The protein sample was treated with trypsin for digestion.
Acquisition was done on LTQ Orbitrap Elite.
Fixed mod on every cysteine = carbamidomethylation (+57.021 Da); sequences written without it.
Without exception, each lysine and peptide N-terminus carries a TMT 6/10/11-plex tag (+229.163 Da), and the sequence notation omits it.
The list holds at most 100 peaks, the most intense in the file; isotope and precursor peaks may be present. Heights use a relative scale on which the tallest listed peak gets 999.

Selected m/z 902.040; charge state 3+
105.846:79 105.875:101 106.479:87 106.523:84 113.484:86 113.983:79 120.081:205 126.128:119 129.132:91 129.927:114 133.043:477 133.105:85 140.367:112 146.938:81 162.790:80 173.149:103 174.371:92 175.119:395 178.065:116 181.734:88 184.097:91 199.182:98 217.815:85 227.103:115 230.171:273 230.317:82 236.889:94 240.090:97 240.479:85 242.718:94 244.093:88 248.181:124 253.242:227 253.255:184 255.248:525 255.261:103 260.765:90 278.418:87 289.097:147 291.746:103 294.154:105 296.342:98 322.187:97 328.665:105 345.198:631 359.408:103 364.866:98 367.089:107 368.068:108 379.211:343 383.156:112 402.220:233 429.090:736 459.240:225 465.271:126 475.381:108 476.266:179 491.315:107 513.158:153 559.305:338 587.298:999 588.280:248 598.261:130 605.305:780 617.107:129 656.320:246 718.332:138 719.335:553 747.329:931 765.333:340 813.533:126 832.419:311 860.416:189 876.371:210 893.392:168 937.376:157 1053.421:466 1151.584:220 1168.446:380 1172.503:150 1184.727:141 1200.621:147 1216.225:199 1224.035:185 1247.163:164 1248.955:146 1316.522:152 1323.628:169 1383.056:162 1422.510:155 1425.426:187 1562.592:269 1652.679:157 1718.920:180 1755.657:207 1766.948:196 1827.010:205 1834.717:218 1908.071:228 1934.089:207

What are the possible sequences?
N[Deamidated]GGQCIQDGNDFDCQCPEGFR
Estimated confidence: 0.99

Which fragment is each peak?
imm F at 120.081 | tag reporter at 126.128 | tag reporter at 129.132 | imm C(cam) at 133.043 | y1 at 175.119 | cleaved tag at 230.171 | y5-H2O++ at 294.154 | y2 at 322.187 | b1 at 345.198 | y3 at 379.211 | b2 at 402.220 | b3 at 459.240 | a4 at 559.305 | b4 at 587.298 | y5-NH3 at 588.280 | y5 at 605.305 | a5 at 719.335 | b5 at 747.329 | y6 at 765.333 | a6 at 832.419 | b6 at 860.416 | y7-NH3 at 876.371 | y7 at 893.392 | y8 at 1053.421 | y9 at 1168.446

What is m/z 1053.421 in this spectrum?
What appears at m/z 1053.421 is y8, namely the last 8 residues (CQCPEGFR), charge 1+.

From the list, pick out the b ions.
b1, b2, b3, b4, b5 and b6.

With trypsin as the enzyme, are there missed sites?
No missed cleavages.